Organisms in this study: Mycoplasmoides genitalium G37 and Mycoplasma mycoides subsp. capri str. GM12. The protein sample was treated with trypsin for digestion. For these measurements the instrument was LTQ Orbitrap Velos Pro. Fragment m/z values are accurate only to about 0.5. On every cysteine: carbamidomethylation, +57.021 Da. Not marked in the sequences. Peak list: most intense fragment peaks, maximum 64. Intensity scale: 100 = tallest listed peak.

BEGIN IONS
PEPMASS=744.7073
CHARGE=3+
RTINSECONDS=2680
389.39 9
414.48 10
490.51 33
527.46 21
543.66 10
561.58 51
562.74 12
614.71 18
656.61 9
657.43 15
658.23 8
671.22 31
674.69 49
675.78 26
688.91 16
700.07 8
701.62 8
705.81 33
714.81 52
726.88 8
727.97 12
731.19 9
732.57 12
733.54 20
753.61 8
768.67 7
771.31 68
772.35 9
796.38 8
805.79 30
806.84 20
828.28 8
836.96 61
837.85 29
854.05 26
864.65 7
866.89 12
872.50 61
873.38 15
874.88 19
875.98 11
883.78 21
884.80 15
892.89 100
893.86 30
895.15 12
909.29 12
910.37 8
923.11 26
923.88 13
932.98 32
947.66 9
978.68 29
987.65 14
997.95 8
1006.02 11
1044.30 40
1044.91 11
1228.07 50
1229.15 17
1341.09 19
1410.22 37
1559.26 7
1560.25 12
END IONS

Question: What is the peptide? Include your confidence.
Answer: IGNEIDQINDDISMIATELK [99%]

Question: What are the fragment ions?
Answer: 892.89 [y8]; 771.31 [b14-H2O^2]; 714.81 [b13^2]; 561.58 [y5]; 674.69 [y6]; 490.51 [y4]; 705.81 [b13-H2O^2]; 671.22 [b12^2]; 893.86 [y8+i]; 805.79 [y7]; 883.78 [b8]; 527.46 [b5]; 806.84 [y7+i]; 614.71 [b11^2]; 884.80 [b8+i]; 562.74 [y5+i]; 1006.02 [y9]; 543.66 [y5-H2O]; 414.48 [b4]; 656.61 [y6-H2O]; 389.39 [y3]; 753.61 [b7-NH3]; 997.95 [b9]; 796.38 [y14^2]

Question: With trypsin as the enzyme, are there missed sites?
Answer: The peptide contains none.

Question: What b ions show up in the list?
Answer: b4, b5, b8, b9, b11, b12 and b13.

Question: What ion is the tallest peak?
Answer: The signal at m/z 892.89 corresponds to y8, namely the last 8 residues (SMIATELK), charge 1+.

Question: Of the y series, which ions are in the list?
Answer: y3, y4, y5, y6, y7, y8, y9 and y14.